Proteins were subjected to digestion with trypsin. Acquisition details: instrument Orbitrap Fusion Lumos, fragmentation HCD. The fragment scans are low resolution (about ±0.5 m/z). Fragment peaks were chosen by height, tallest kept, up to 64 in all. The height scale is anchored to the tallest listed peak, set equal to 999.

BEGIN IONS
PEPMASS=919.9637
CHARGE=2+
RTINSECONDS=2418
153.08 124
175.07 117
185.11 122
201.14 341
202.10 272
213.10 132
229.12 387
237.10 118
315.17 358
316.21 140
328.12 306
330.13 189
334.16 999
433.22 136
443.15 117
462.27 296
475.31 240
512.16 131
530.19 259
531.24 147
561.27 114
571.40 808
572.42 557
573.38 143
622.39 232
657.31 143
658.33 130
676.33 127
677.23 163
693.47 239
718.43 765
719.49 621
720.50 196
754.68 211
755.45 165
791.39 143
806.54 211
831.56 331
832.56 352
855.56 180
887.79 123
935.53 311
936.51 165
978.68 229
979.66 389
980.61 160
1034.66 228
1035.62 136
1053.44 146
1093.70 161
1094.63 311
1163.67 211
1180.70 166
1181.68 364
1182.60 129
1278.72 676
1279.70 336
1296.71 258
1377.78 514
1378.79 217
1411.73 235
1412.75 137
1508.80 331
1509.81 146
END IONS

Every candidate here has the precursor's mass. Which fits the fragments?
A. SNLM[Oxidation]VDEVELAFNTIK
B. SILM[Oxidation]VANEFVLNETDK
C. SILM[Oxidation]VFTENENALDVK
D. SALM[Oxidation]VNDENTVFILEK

SNLM[Oxidation]VDEVELAFNTIK (A).

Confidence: 0.99
Annotation: 1278.72 y11; 1377.78 y12; 315.17 b3; 1279.70 y11 13C; 935.53 y8; 462.27 b4; 202.10 b2; 475.31 y4; 693.47 y6; 622.39 y5; 1034.66 y9; 1378.79 y12 13C; 1163.67 y10; 806.54 y7; 936.51 y8 13C; 1035.62 y9 13C; 676.33 b6; 185.11 b2-NH3; 561.27 b5